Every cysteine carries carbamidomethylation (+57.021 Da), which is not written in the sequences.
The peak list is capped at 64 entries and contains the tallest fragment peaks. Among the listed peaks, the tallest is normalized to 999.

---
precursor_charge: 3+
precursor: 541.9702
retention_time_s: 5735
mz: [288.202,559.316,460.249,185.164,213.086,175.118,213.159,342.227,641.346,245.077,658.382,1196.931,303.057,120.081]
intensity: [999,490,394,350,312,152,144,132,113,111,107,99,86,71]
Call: VLDEIAPDLVVGDLR
Estimated confidence: firm
Elemental formula: C72H122N18O24
Calculated monoisotopic mass: 1622.8879 Da
Mass error: +0.5 ppm
Cleavages seen: 7 of 14
Neutral mass: 1622.889 Da
Fragment assignments: 288.202: y(2), 559.316: y(5), 460.249: y(4), 185.164: a(2), 213.086: int. PD, 175.118: y(1), 213.159: b(2), 641.346: b(6), 245.077: int. DE, 658.382: y(6)

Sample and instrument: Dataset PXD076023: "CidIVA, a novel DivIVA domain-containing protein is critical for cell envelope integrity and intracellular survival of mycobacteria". The study examines the function of DivIVA-domain proteins of Mycobacterium smegmatis, here the interaction partners of Msm5083 in lipid biogenesis. Anti-FLAG immunoprecipitates from a strain expressing 3XFLAG-tagged Msm5083 and from a control strain carrying the empty 3XFLAG vector, both grown 12 h, were compared in four biological replicates each. Conditions of this sample: organism: Mycobacterium smegmatis; material: cell lysate immunoprecipitate; treatment: anti-FLAG pull-down; time: 12 h growth. Proteins were cut into peptides with trypsin. Mass spectrometer: orbitrap. Fragmentation method: HCD.